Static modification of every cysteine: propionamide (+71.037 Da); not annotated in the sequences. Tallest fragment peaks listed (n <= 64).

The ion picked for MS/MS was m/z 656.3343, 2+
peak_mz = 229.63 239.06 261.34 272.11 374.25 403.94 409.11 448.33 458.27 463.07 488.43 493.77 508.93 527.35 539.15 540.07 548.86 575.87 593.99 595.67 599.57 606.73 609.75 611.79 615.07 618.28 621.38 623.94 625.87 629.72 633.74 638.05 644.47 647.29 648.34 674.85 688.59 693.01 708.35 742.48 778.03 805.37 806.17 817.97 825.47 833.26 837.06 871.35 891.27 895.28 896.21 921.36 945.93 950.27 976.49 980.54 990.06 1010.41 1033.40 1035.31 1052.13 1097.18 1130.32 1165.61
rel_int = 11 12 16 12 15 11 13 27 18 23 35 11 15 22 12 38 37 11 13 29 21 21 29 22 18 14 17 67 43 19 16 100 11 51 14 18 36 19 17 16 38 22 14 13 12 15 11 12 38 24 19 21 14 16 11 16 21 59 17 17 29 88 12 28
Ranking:
- LTSDFM(+15.99)LNNLK - 99%
PTMs: oxidation on M6
Monoisotopic mass: 1310.6540 Da
Intensity explained: 24%
Cleavages seen: 6 of 10
Precursor neutral mass: 1310.654 Da
Residues the ladder does not order: L1-T2, F5-L7, N9-L10
Peak identities: y3 (374.25), y4 (488.43), y7 (895.28), y7²⁺ (448.33), y8 (1010.41), y9 (1097.18), b10 (1165.61), b8-NH3 (921.36), b9-NH3 (1035.31), parent-H2O²⁺ (647.29)

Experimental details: This sample is of Desulfovibrio falkowii origin. Tests whether Desulfovibrio desulfuricans strain G11 fixes CO2 through the reductive glycine pathway. Label-free proteomes of cells grown autotrophically (H2/CO2/sulphate) were compared with cells grown heterotrophically with added acetate (acetate/H2/CO2/sulphate), in biological replicates; only two heterotrophic runs are in this set. The peptides come from proteins digested with trypsin. Spectra from LTQ Orbitrap, fragmentation method CID. Fragment masses are of low resolution, good to about 0.5 m/z.